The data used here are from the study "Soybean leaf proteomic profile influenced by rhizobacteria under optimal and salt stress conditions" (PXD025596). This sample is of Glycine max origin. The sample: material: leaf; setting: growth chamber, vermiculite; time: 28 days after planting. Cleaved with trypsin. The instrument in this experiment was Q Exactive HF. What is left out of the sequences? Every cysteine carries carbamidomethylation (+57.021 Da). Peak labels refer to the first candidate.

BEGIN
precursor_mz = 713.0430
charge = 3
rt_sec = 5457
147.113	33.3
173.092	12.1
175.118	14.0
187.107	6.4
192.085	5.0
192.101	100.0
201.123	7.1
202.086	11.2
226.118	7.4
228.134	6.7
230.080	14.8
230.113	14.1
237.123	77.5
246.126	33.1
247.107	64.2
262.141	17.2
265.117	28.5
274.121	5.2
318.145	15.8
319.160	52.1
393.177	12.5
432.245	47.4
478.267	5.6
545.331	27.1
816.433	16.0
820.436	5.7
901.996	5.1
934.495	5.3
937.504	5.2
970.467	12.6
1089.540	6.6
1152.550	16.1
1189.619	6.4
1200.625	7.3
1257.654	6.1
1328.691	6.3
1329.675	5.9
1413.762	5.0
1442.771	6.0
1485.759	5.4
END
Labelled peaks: 147.113: y1 | 262.141: y2 | 319.160: y3 | 432.245: y4 | 545.331: y5 | 816.433: y16^2+ | 265.117: b2 | 393.177: b4 | 247.107: b2-H2O | 318.145: b3-H2O | 237.123: a2 | 173.092: int. TA | 187.107: int. SV | 201.123: int. IS | 230.113: int. TAG
Best hit: YTAGISVTRPDSSASVILGDK
Probability: 90%
Modified residues: none; Calculated mass: 2136.1063 Da; Intensity explained: 58%; Cleavages seen: 8 of 20; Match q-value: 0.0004; Measured neutral mass: 2136.107 Da